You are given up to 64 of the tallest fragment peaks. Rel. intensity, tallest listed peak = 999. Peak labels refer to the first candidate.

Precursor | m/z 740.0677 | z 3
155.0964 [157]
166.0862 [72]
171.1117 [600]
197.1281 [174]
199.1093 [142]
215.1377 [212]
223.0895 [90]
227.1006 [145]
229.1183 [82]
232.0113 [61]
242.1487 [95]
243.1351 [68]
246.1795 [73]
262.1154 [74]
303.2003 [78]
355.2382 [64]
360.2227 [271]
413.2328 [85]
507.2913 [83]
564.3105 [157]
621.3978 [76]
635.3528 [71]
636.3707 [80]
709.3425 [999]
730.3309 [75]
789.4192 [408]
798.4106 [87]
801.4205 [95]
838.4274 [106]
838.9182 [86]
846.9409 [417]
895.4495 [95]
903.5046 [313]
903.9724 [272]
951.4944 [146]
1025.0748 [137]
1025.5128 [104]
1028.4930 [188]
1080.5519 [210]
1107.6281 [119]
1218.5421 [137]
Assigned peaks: 171.1117 b2, 246.1795 y2, 262.1154 GFG internal, 303.2003 y3, 360.2227 y4, 413.2328 b4, 507.2913 y5, 564.3105 y6, 635.3528 y7, 789.4192 y15(2+), 798.4106 y8
Call: AVEILNNAERPVIYAGFGGVK picked at isotope +1
Chance of being right: 90%
PTMs: none
Calculated mass: 2216.1954 Da
Intensity explained: 28%
Observed mass: 2217.181 Da (M+1 peak)
Residues the ladder does not order: A1-V2, E3-I4, L5-N6, N7-I13, V20-K21

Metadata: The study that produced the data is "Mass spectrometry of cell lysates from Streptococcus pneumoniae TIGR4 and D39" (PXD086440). The study covers Streptococcus pneumoniae TIGR4 and Streptococcus pneumoniae D39. Sample details: strain: TIGR4; genotype: wild type; material: cell lysate; extract: size-exclusion fractions 4-5, >10 kDa, SDS-PAGE band. The peptides come from proteins digested with trypsin. MS used: Q Exactive HF.